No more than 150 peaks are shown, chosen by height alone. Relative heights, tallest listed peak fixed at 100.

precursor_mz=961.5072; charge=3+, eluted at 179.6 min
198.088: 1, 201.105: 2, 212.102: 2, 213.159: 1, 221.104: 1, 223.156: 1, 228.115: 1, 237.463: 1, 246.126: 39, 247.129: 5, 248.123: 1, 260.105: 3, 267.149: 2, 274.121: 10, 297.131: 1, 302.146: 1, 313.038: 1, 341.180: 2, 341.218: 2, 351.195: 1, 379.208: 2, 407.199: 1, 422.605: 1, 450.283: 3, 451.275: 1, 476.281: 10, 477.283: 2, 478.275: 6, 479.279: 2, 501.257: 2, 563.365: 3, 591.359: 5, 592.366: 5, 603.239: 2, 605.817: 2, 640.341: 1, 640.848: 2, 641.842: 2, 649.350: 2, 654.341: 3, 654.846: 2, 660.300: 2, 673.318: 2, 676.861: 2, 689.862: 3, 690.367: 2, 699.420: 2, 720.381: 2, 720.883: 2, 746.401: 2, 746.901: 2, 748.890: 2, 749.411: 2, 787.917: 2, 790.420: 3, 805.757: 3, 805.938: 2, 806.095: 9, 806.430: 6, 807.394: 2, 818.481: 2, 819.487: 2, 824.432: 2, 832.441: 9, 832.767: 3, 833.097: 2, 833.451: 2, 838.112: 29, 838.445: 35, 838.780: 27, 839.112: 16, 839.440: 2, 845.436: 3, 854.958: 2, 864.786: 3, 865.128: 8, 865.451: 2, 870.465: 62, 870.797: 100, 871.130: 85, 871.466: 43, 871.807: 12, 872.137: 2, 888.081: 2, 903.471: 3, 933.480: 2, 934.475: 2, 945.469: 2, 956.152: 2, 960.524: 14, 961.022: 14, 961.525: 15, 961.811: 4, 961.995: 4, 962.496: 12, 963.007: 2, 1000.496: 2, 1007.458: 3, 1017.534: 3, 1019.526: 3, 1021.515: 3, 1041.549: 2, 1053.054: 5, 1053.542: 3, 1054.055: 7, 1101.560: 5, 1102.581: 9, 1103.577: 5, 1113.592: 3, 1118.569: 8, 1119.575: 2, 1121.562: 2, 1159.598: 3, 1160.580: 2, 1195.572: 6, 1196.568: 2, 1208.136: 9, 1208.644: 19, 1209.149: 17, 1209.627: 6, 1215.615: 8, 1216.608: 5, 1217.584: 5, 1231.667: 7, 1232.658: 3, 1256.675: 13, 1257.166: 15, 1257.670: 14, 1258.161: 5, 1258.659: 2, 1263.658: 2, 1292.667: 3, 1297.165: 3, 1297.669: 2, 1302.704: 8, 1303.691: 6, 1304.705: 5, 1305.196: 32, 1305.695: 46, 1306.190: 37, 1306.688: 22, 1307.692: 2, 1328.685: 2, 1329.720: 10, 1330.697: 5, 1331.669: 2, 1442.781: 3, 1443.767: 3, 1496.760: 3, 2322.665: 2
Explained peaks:
y4 476.281
y7 832.441
y8 903.471
y9 1017.534
y10 1118.569
y11 1231.667
y12 1302.704
y13²⁺ 720.381
y14 1496.760
y14²⁺ 748.890
y20²⁺ 1053.054
y21²⁺ 1102.581
y22²⁺ 1159.598
y23²⁺ 1208.136
y24²⁺ 1256.675
y24³⁺ 838.112
y25²⁺ 1305.196
y25³⁺ 870.465
b2 274.121
b14 1443.767
b18²⁺ 933.480
y9-NH3 1000.496
y10-NH3 1101.560
y16-NH3²⁺ 865.451
b23-NH3²⁺ 1195.572
a2 246.126
int LGHA 379.208
a2 M+1 247.129
y4 M+1 477.283
y13²⁺ M+1 720.883
y7 M+1 833.451
y24³⁺ M+1 838.445
y24³⁺ M+2 838.780
y24³⁺ M+3 839.112
y25³⁺ M+1 870.797
y25³⁺ M+2 871.130
y25³⁺ M+3 871.466
y10 M+1 1119.575
y23²⁺ M+1 1208.644
y23²⁺ M+2 1209.149
y24²⁺ M+1 1257.166
y24²⁺ M+2 1257.670
y24²⁺ M+3 1258.161
y25²⁺ M+1 1305.695
y25²⁺ M+2 1306.190
y25²⁺ M+3 1306.688
Best candidate: C(+57.02)IPPPNVTGSLHLGHALTNAIQDSLTR, high, 99%
Formula: C124H204N38O39S
Taxon: Homo sapiens
Precursor neutral mass: 2881.500 Da
Another precursor seems to contribute: VLQHILNPAFLYSFEK, 2+, precursor 960.03. Ions: b2 213.159, b3 341.218, b4 478.275, b5 591.359, y5 673.318, b7 818.481, y11 1328.685

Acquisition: The analysed material came from Homo sapiens. Sample details: strain: LoVo. The method of fragmentation was HCD.